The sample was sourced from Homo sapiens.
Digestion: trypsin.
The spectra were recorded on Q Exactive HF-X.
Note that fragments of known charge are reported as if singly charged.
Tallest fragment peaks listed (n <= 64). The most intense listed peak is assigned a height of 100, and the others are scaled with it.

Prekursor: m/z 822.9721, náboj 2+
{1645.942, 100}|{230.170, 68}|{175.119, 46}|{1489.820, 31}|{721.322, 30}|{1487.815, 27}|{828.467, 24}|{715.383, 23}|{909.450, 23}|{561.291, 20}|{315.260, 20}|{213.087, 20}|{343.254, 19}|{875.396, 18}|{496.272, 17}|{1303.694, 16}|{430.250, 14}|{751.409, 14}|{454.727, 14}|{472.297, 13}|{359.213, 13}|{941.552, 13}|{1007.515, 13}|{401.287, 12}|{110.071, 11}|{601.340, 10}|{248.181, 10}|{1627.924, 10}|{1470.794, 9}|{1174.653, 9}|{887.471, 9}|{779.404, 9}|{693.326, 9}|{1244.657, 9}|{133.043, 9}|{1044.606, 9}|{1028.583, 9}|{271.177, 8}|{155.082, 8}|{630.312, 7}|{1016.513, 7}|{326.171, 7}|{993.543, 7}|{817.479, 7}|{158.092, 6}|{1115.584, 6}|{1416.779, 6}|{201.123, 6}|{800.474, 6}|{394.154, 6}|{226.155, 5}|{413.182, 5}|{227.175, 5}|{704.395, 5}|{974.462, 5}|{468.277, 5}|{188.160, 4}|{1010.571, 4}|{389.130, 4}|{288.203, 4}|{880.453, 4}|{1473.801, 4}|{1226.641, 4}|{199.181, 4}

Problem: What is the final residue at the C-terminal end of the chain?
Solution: It is arginine (R).

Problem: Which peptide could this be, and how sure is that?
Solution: [+229.1629]-IEENILSSELLR, probability 99%

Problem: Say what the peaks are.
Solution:
m/z 158.09: y1-NH3
m/z 175.12: y1
m/z 230.17: cleaved tag
m/z 271.18: y2-NH3
m/z 288.20: y2
m/z 315.26: a1
m/z 343.25: b1
m/z 401.29: y3
m/z 472.30: b2
m/z 601.34: b3
m/z 704.40: y6
m/z 715.38: b4
m/z 800.47: a5
m/z 817.48: y7
m/z 828.47: b5
m/z 941.55: b6
m/z 1010.57: b7-H2O
m/z 1028.58: b7
m/z 1044.61: y9
m/z 1226.64: b9-H2O
m/z 1244.66: b9

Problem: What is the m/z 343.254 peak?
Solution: m/z: 343.254 | Ion: b1 | Description: the first residue (I), charge 1+

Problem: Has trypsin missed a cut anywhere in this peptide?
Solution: None were missed.